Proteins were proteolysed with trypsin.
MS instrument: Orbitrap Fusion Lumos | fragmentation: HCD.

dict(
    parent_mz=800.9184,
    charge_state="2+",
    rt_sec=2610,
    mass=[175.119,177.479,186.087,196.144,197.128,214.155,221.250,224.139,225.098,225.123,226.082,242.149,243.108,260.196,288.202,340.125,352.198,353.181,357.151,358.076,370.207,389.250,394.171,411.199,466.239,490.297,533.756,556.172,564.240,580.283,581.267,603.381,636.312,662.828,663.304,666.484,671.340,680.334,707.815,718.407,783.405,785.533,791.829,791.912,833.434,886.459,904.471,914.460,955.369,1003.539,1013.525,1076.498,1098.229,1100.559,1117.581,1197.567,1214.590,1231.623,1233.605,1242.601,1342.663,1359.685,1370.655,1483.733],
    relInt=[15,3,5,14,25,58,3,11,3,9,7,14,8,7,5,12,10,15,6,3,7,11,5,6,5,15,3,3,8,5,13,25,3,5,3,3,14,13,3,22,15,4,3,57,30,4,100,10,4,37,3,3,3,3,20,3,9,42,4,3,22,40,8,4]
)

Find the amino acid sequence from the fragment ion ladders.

Neutral precursor mass: 1599.822 Da, from m/z 800.9184 at charge 2+.

The y series goes from the C-terminus, and its starting value is water plus a proton (19.018):
y1 175.119: +156.101 = R
y2 288.202: +113.083 = L/I
y3 389.250: +101.048 = T
y4 490.297: +101.047 = T
y5 603.381: +113.084 = L/I
y6 718.407: +115.026 = D
y7 833.434: +115.027 = D
y8 904.471: +71.037 = A
y9 1003.539: +99.068 = V
y10 1117.581: +114.042 = N
y11 1231.623: +114.042 = N
y12 1359.685: +128.062 = Q
Final y -> MH+: 241.14 = a gap, perhaps L/I + Q

b ladder as read from the N-terminus, with a proton (1.007) as the base:
b2 242.149: +241.142 = a gap, perhaps L/I + Q
b3 370.207: +128.058 = Q

Partial sequence: [gap 241.142]QNNVADDLTTLR. Each L may be isoleucine.

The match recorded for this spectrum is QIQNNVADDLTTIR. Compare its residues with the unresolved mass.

241.142 = QI (calculated 241.143)
Whole peptide: calculated 1599.822 Da, measured 1599.822.

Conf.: 0.99
Fragment annotation: y8+ (904.47), a2+ (214.16), p-H2O++ (791.91), y11+ (1231.62), y12+ (1359.69), y9+ (1003.54), y7+ (833.43), y5+ (603.38), y12-NH3+ (1342.66), y6+ (718.41), y10+ (1117.58), y1+ (175.12), y4+ (490.30), b3-NH3+ (353.18), y12-H2O++ (671.34), b2+ (242.15), b5-NH3+ (581.27), y3+ (389.25), b2-H2O+ (224.14), b3-H2O+ (352.20), b2-NH3+ (225.12), y11-NH3+ (1214.59), QN internal (243.11), b3+ (370.21), QNN internal (357.15), b4-H2O+ (466.24), b5-H2O+ (580.28), y2+ (288.20), y8-H2O+ (886.46), y10-NH3+ (1100.56)